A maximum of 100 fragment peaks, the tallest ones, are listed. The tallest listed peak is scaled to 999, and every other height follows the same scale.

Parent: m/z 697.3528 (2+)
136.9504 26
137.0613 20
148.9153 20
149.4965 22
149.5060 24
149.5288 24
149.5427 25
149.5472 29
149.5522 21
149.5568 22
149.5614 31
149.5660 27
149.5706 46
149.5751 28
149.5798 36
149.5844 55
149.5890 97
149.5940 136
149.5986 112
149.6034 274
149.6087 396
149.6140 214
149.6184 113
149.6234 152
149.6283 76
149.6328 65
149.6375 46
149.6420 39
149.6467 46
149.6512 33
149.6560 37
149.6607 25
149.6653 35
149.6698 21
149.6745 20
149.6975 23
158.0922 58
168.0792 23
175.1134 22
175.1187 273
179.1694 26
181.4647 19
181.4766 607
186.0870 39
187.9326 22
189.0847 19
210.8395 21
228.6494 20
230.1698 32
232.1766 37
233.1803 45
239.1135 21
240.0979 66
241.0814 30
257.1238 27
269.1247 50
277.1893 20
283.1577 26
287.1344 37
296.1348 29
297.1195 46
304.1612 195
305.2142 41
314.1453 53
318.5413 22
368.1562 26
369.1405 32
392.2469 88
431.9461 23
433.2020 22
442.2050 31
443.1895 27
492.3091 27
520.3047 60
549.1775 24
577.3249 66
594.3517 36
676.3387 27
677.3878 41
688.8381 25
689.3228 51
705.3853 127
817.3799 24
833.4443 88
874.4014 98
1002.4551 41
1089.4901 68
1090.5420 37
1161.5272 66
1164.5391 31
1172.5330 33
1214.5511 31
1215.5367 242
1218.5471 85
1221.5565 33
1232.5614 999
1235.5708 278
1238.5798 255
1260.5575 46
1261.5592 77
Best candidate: (+304.21)-SQGQQQEER [99%]
Measured neutral mass: 1392.691 Da
Ion assignments:
* 158.0922 = y1-17
* 175.1187 = y1
* 287.1344 = y2-17
* 304.1612 = y2
* 305.2142 = whole tag
* 392.2469 = b1
* 433.2020 = y3
* 492.3091 = a2
* 520.3047 = b2
* 577.3249 = b3
* 677.3878 = a4
* 688.8381 = parent-17(2+)
* 689.3228 = y5
* 705.3853 = b4
* 817.3799 = y6
* 833.4443 = b5
* 874.4014 = y7
* 1002.4551 = y8
* 1090.5420 = b7

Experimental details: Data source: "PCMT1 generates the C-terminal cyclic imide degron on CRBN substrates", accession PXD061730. Species in the dataset: Homo sapiens and Mus musculus. Sample conditions: run type: fraction series; material: hippocampus; tmt channels: wild type and Crbn knockout mice (4 each); fraction: 14. Enzyme used for proteolysis: trypsin. Spectra were acquired by HCD fragmentation; the instrument was Orbitrap Eclipse.